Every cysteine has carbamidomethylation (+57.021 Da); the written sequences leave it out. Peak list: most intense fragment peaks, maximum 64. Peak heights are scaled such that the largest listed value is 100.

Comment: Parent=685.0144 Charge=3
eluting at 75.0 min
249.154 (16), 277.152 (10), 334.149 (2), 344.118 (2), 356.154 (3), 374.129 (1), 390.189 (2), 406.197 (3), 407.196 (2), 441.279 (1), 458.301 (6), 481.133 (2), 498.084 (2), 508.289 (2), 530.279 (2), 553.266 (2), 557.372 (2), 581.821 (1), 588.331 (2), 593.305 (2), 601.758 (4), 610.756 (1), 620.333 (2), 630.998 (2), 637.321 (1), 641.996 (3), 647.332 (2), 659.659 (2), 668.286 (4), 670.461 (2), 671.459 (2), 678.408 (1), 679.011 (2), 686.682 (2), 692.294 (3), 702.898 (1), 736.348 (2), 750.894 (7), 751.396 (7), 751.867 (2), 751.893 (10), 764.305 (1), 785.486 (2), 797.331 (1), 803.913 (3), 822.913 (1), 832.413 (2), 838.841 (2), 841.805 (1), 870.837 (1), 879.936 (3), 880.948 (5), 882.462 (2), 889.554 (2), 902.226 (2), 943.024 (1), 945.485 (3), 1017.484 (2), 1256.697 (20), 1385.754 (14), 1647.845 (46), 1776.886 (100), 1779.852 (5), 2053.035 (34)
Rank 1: YIEFDESRPMDLVLLGR [99%]
PTMs: none; Elemental formula: C92H145N23O28S; Theoretical neutral mass: 2052.0350 Da; Precursor mass error: -6.6 ppm; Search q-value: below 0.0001; Order taken from the database: S7-M10, L14-R17
Ion assignments:
- 1776.89: y15
- 1647.85: y14
- 2053.04: parent
- 1256.70: y11
- 1385.75: y12
- 277.15: b2
- 751.89: y13++ 13C2
- 751.40: y13++ 13C
- 750.89: y13++
- 458.30: y4
- 668.29: b5
- 692.29: b11++
- 945.49: y16++
- 879.94: y15-H2O++
- 406.20: b3
- 785.49: y7
- 557.37: y5
- 553.27: b4
- 670.46: y6
- 679.01: parent-H2O+++
- 441.28: y4-NH3
- 797.33: b6

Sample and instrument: The protein sample was treated with trypsin for digestion.